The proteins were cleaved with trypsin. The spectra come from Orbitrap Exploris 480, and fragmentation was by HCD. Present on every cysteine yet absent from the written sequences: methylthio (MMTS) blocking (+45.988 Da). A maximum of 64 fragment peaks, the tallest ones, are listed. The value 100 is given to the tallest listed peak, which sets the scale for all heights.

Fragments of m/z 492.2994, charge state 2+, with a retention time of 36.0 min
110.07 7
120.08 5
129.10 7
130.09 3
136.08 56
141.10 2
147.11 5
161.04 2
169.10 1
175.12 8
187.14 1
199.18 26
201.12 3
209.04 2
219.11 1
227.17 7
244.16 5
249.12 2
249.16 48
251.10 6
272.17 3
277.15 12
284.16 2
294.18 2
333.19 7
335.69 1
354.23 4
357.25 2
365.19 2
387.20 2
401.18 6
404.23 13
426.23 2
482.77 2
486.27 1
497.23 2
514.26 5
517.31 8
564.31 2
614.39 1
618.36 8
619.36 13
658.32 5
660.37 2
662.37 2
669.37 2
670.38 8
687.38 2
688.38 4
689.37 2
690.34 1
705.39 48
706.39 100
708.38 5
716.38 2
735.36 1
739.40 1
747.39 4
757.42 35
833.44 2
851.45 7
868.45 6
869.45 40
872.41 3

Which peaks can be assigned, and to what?
| m/z | ion |
|---|---|
| 147.11 | y1+ +K |
| 244.16 | y2+ +P |
| 357.25 | y3+ +L |
| 757.42 | y7+ |
| 227.17 | b2+ +II |
| 129.10 | y1-H2O+ |
| 130.09 | y1-NH3+ |
| 199.18 | a2+ |

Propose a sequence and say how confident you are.
IISGQQLPK - 98%

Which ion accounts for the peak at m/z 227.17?
Assignment for m/z 227.17: b2+, i.e. the first 2 residues (II), charge 1+.